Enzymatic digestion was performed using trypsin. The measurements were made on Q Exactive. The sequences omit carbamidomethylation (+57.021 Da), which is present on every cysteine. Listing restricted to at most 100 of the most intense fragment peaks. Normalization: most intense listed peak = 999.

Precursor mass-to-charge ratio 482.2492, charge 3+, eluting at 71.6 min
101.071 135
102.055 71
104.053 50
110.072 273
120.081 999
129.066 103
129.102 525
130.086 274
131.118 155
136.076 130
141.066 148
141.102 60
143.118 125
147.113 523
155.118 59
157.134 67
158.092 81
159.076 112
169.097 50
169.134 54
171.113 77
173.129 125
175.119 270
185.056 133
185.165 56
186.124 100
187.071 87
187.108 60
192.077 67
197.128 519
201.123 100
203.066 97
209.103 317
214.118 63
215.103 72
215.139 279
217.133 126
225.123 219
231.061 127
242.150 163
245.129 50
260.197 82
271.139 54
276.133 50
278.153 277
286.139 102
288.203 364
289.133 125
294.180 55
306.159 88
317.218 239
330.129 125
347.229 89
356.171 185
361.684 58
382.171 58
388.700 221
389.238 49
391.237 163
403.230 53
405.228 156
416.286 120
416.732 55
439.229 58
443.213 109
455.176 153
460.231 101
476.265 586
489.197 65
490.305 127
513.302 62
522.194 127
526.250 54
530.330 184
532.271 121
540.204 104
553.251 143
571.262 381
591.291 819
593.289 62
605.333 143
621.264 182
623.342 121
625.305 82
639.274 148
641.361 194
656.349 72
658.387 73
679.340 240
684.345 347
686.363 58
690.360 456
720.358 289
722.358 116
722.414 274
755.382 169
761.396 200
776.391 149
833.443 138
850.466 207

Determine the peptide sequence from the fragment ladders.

The precursor m/z of 482.2492 at charge 3+ translates to a neutral mass of 1443.726 Da.

y series | from C-terminus | start H2O + H+ (19.018):
y1 175.119: +156.101 = R
y2 306.159: +131.040 = M
y3 405.228: +99.069 = V
y4 476.265: +71.037 = A
y5 591.291: +115.026 = D
y6 690.360: +99.069 = V
y7 761.396: +71.036 = A
From: last y ion; to: whole peptide (MH+); difference: 683.34 = a gap, not read here

b-ion ladder, read starting at the N-terminus, from a single proton (1.007):
b2 209.103: +208.096 = a gap (could be A + H, in either order)
b3 356.171: +147.068 = F
b5 571.262: +215.091 = a gap (could be N + T, or Q + S, in either order)
b6 684.345: +113.083 = L/I
b7 755.382: +71.037 = A

Partial sequence: <gap 208.096>F<gap 215.091>LAVDAVMR. I and L are not distinguished.

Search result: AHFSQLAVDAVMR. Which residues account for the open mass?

208.096 = AH (calculated 208.096)
215.091 = SQ (calculated 215.091)
The whole peptide comes to 1443.729 Da, against 1443.726 measured.

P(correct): 99%
Interpreted peaks: 101.071 Imm-Q; 104.053 Imm-M; 110.072 Imm-H; 120.081 Imm-F; 158.092 y1-NH3; 175.119 y1; 209.103 b2; 286.139 internal AVD; 289.133 y2-NH3; 306.159 y2; 356.171 b3; 405.228 y3; 476.265 y4; 553.251 b5-H2O; 571.262 b5; 591.291 y5; 656.349 a6; 684.345 b6; 690.360 y6; 755.382 b7; 761.396 y7
Probably mixed in: ELDDVLMK, charge 2, m/z 481.75; its peaks: 147.113 y1; 278.153 y2; 391.237 y3; 490.305 y4; 605.333 y5; 720.358 y6; 833.443 y7